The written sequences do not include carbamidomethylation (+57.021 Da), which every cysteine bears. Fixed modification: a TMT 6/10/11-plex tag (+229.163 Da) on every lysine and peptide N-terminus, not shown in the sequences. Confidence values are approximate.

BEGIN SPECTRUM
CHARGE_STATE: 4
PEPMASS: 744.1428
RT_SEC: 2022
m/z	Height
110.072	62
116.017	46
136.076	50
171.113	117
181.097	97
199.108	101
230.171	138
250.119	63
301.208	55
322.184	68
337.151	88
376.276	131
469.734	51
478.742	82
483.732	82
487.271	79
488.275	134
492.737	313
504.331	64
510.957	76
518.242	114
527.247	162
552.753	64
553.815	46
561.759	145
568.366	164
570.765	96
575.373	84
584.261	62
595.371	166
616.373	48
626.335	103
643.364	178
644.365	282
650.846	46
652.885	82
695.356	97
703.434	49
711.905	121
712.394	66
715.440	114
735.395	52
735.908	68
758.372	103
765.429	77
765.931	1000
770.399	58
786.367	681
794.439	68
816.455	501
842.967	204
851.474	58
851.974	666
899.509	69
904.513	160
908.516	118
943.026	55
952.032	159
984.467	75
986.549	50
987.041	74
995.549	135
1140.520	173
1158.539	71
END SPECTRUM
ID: AIN[Ammonia-loss]DCPTSSLATPEDKEQAQK - 70%
Precursor neutral mass: 2972.542 Da
Ion assignments: {"y9²⁺": 765.931, "b5": 786.367, "y11²⁺": 851.974, "y10²⁺": 816.455, "y7-NH3²⁺": 644.365, "y11-H2O²⁺": 842.967, "b9-H2O": 1140.520, "y6²⁺": 595.371, "y13²⁺": 952.032, "cleaved tag": 230.171, "y14²⁺": 995.549, "y1": 376.276, "y12²⁺": 908.516, "PT-CO internal": 171.113, "a5": 758.372, "b4": 626.335, "PT internal": 199.108, "PT-H2O internal": 181.097, "y3": 575.373, "y7²⁺": 652.885, "y9³⁺": 510.957, "b7": 984.467, "y14-NH3²⁺": 987.041, "b9": 1158.539, "y12-H2O²⁺": 899.509, "y2": 504.331, "y13-H2O²⁺": 943.026, "b1": 301.208, "y14-H2O²⁺": 986.549, "y4": 703.434}

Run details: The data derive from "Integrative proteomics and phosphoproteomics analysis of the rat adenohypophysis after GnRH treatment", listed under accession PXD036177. The analysed material came from Rattus norvegicus. Conditions of this sample: material: adenohypophysis; multiplexed conditions: negative control and GnRH (gonadorelin) treated. For digestion, trypsin was used. Measured on Q Exactive HF (HCD).